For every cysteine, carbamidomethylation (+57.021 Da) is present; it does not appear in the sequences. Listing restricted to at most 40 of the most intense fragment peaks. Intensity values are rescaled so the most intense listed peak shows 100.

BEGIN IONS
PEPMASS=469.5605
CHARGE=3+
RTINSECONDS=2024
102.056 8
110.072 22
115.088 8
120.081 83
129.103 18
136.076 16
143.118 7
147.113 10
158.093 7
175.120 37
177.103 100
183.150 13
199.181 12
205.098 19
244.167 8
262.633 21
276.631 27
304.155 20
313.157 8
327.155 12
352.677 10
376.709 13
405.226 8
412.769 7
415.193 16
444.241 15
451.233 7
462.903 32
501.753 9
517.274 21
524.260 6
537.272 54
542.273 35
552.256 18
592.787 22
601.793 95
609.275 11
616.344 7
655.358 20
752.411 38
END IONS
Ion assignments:
mz,ion
175.120,y1
517.274,y5
616.344,y6
444.241,y8^2
501.753,y9^2
537.272,y10^2
601.793,y11^2
205.098,b2
552.256,b11^2
158.093,y1-17
592.787,y11-18^2
177.103,a2
102.056,immonium E
120.081,immonium F
Best candidate: GFEADRDVGGVER 99%
Precursor error: +0.8 ppm
Matched intensity: 55%
Bond coverage: 8 of 12
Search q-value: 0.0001
Precursor neutral mass: 1405.660 Da
Order taken from the database: G1-F2, R6-D7, G9-V11
Likely co-fragmented peptide: REEHTPLGFYR (3+, m/z 468.91): b3 415.193, y4 542.273, y5 655.358, y6 752.411

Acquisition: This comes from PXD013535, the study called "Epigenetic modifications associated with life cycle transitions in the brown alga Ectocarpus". Biological source: Ectocarpus siliculosus. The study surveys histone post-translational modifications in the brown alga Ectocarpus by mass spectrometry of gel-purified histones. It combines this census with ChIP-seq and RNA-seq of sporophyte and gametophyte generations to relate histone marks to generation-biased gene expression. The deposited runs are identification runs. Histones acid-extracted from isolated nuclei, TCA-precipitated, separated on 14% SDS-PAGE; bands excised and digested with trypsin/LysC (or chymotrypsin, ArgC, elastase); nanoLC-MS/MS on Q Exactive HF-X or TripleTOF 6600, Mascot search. Sample conditions: strain: Ec32; material: histones from isolated nuclei; extract: acid-extracted histones, SDS-PAGE gel band, protease digest. The protease here was trypsin. Data were collected with HCD fragmentation on Q Exactive HF-X.